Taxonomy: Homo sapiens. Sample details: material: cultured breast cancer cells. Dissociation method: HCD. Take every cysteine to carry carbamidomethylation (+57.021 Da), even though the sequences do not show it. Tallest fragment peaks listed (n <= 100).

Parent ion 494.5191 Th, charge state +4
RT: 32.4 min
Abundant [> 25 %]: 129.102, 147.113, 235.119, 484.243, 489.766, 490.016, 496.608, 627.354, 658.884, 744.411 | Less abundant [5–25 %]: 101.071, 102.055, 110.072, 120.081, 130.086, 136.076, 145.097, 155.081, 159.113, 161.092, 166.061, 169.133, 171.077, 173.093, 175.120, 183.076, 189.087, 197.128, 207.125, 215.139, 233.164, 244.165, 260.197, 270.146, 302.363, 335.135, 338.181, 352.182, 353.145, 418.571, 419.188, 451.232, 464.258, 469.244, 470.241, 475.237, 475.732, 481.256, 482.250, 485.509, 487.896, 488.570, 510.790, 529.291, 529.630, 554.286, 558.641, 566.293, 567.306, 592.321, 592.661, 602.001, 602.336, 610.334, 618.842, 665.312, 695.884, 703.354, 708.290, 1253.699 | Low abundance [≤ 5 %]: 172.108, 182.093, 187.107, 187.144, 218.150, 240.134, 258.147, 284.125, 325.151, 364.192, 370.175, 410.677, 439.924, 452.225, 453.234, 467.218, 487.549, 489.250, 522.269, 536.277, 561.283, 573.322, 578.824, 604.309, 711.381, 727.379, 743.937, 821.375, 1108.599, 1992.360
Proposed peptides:
* QATSVPHPVSRPLNNTQK isolated at M+1 (90%)
Modified residues: none | Chemical formula: C84H140N28O27 | Calculated mass: 1973.0443 Da | Bond coverage: 11 of 17 | Source protein: Aurora kinase A (AURKA, O14965) | Protein positions: 80-97 | Protein's organism: Homo sapiens | Observed mass: 1974.047 Da (M+1 peak) | Residues whose order the peaks leave open: Q1-A2, S10-L13, N14-T16
Peak annotations:
a1	101.071
imm(H)	110.072
y1-H2O	129.102
y1-NH3	130.086
AT-CO internal	145.097
y1	147.113
AT-H2O internal	155.081
SV-CO internal	159.113
TS-CO internal	161.092
VP-CO internal	169.133
TS-H2O internal	171.077
a2	172.108
AT internal	173.093
b2-H2O	182.093
b2-NH3	183.076
SV internal	187.107
TS internal	189.087
VP internal	197.128
PH-CO internal	207.125
PH internal	235.119
y2-NH3	258.147
b3-NH3	284.125
b7-H2O++	352.182
b4-H2O	370.175
y11+++	418.571
y12+++	464.258
b5-H2O	469.244
parent-H2O++++	489.766
parent-NH3++++	490.016
y13+++	496.608
y9++	529.291
y14+++	529.630
y15+++	558.641
b6-H2O	566.293
b16+++	567.306
y10++	578.824
y16+++	592.321
y16+++ 13C	592.661
y5	604.309
y11-NH3++	618.842
y11++	627.354
y12++	695.884
b7-H2O	703.354
y13++	744.411
y11	1253.699